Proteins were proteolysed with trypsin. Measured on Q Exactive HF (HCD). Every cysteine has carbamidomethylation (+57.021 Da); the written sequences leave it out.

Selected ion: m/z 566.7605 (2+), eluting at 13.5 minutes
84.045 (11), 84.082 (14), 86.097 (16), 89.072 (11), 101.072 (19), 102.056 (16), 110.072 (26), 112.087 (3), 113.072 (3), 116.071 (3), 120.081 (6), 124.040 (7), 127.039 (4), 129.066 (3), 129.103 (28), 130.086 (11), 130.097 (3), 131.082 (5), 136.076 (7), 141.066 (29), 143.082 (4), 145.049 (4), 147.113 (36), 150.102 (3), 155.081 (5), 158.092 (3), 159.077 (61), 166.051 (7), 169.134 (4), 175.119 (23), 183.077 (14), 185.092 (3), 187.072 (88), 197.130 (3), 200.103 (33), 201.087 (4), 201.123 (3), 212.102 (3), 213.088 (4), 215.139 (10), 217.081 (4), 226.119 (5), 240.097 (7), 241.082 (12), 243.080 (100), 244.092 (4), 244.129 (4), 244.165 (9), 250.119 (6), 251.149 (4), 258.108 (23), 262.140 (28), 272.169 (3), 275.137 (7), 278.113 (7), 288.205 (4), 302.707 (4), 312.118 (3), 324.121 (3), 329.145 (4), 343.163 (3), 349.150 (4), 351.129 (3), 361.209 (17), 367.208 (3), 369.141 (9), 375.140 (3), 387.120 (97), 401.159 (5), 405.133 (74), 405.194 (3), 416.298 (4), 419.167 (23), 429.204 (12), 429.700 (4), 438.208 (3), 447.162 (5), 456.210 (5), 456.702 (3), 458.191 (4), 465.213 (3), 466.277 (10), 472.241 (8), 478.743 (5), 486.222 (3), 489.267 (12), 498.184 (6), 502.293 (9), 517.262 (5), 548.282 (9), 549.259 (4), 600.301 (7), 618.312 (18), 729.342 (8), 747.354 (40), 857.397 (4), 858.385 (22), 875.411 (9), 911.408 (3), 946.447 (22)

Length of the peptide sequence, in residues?
A total of 10 residues.

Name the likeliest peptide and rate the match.
GEAQEEQVDK - secure, 99%

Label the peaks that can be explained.
187.072 (b(2)) | 159.077 (a(2)) | 747.354 (y(6)) | 147.113 (y(1)) | 262.140 (y(2)) | 129.103 (y(1)-H2O) | 258.108 (b(3)) | 858.385 (y(7)-NH3) | 946.447 (y(8)) | 101.072 (imm. Q) | 618.312 (y(5)) | 361.209 (y(3)) | 102.056 (imm. E) | 84.082 (imm. K-NH3) | 429.204 (y(7)-H2O++) | 489.267 (y(4)) | 84.045 (imm. E-H2O) | 130.086 (y(1)-NH3) | 369.141 (b(4)-NH3) | 875.411 (y(7)) | 472.241 (y(4)-NH3) | 729.342 (y(6)-H2O) | 600.301 (y(5)-H2O) | 240.097 (b(3)-H2O) | 498.184 (b(5)-NH3) | 857.397 (y(7)-H2O) | 429.700 (y(7)-NH3++) | 329.145 (EAQ internal) | 458.191 (EAQE internal) | 244.129 (y(2)-H2O) | 343.163 (QVD internal) | 438.208 (y(7)++) | 465.213 (y(8)-NH3++) | 486.222 (EEQV internal)

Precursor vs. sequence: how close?
Expected m/z 566.7595; deviation +1.8 ppm.